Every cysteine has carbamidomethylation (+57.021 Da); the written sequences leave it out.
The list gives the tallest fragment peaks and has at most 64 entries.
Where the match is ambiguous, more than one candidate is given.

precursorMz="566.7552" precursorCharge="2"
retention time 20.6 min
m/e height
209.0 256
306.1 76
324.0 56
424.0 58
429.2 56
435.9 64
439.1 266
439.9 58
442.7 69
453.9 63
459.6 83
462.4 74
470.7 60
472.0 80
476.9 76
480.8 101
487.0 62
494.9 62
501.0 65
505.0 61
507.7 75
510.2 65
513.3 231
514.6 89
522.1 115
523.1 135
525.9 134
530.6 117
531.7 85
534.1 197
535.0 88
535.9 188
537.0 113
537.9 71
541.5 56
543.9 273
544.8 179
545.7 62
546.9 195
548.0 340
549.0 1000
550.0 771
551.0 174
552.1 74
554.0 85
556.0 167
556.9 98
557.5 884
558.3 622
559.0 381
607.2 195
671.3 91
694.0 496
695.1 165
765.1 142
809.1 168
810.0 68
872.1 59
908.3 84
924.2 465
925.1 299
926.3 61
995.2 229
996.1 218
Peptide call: HADDSPSFTR
Match confidence: 0.99
Not ruled out: none found
Mods: none
Elemental formula: C47H69N15O18
Theoretical neutral mass: 1131.4945 Da
Explained intensity: 34%
Cleavages seen: 6 of 9
Residues whose order the peaks leave open: S7-R10
Marked peaks: y4+ 510.2, y5+ +P 607.2, y6+ +S 694.0, y7+ +D 809.1, y8+ +D 924.2, y9+ +A 995.2, b2+ +HA 209.0, b3+ +D 324.0, b4+ +D 439.1, b5+ +S 525.9, b3-H2O+ 306.1, precursor-H2O++ 557.5, b4+ 13C 439.9, y6+ 13C 695.1, y7+ 13C 810.0, y8+ 13C 925.1

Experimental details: Protease: trypsin. Fragmentation = CID. Fragments were measured at unit resolution, so match them within 0.5 m/z.